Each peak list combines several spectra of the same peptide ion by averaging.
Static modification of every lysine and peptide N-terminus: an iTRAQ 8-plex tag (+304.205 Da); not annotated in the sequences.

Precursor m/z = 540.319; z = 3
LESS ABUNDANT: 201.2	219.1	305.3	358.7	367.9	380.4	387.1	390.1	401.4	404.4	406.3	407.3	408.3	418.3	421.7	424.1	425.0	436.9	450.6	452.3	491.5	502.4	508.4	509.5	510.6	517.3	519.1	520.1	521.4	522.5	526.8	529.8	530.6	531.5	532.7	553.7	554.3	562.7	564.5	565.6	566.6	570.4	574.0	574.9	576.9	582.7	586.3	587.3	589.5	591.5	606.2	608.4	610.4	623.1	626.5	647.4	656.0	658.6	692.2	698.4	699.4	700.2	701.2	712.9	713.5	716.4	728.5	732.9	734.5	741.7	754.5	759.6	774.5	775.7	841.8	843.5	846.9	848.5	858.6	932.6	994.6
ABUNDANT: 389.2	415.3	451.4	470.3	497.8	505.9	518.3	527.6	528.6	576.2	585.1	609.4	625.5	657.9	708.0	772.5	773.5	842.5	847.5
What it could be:
#1 LFYNPAASK 98%
Modifications: only the fixed ones
Formula: C62[13C]14H119N17[15N]2O19
Theoretical neutral mass: 1617.9340 Da
Bond coverage: 7 of 8
Protein match: Protein POST-ILLUMINATION CHLOROPHYLL FLUORESCENCE INCREASE, chloroplastic (PIFI, Q9LVZ5)
Location: 95-103
Residues whose order the peaks leave open: A7-S8
Annotated peaks: {"y(1)": 451.4, "y(3)": 609.4, "y(5)^2+": 389.2, "b(1)": 418.3, "b(2)": 565.6, "b(3)": 728.5, "b(4)": 842.5, "b(4)^2+": 421.7, "b(5)^2+": 470.3, "b(6)^2+": 505.9, "b(8)^2+": 585.1, "b(8)-H2O^2+": 576.2, "y(1) 13C": 452.3, "y(3) 13C": 610.4, "b(4) 13C": 843.5}

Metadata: The sample originates from Arabidopsis thaliana. Fragmentation mode: CID. Fragment masses are of low resolution, good to about 0.5 m/z.